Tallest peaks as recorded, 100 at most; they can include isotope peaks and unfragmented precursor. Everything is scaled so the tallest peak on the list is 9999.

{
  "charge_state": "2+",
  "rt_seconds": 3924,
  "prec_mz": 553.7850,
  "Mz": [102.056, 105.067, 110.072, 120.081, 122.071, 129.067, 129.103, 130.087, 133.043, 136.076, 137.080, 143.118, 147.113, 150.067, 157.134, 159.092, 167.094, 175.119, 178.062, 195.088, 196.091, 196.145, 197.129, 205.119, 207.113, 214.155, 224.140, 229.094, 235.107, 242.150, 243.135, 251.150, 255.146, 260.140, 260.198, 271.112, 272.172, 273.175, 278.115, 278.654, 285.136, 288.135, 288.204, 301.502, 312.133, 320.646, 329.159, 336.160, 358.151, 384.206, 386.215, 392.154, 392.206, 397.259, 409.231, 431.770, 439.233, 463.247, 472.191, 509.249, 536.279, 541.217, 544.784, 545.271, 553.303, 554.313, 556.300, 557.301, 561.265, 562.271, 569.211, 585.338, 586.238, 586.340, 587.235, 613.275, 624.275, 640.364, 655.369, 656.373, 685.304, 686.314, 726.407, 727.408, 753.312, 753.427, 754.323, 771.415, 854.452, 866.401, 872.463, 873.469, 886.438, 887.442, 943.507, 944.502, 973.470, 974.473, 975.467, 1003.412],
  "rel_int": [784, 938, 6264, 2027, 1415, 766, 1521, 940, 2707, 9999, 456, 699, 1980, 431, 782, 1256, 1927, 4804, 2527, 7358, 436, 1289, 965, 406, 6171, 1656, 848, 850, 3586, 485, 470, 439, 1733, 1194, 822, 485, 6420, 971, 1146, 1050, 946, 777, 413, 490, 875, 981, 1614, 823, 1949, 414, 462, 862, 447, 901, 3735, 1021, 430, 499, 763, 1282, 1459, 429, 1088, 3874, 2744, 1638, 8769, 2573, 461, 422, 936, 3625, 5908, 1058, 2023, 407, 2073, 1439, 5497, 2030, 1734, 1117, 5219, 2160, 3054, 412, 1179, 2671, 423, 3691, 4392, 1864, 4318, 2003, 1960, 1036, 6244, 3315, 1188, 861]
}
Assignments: 147.11 (y1 +K) | 260.20 (y2 +L) | 397.26 (y3 +H) | 585.34 (y5 +ST) | 771.42 (y6 +W) | 386.22 (y6²⁺) | 872.46 (y7 +T) | 943.51 (y8 +A) | 235.11 (b2 +YA) | 336.16 (b3 +T) | 129.10 (y1-H2O) | 130.09 (y1-NH3) | 854.45 (y7-H2O) | 463.25 (y8-H2O²⁺) | 207.11 (a2) | 544.78 (p-H2O²⁺) | 545.27 (p-NH3²⁺) | 439.23 (STHL internal) | 110.07 (imm H) | 136.08 (imm Y) | 159.09 (imm W) | 137.08 (imm Y M+1) | 586.34 (y5 M+1) | 873.47 (y7 M+1)
Matches:
1) YATWSTHLK - 0.99
Chemical formula: C52H75N13O14; Explained intensity: 29%; Bonds covered: 7 of 8; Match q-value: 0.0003; Protein's organism: Gallus gallus; Observed mass: 1105.555 Da; Residues whose order the peaks leave open: S5-T6

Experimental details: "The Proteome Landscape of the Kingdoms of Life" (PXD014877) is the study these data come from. Experimental condition: organism: Gallus gallus; fraction: high-pH fraction 7. The protease used was trypsin. The measurements used Q Exactive as the mass spectrometer and HCD for fragmentation.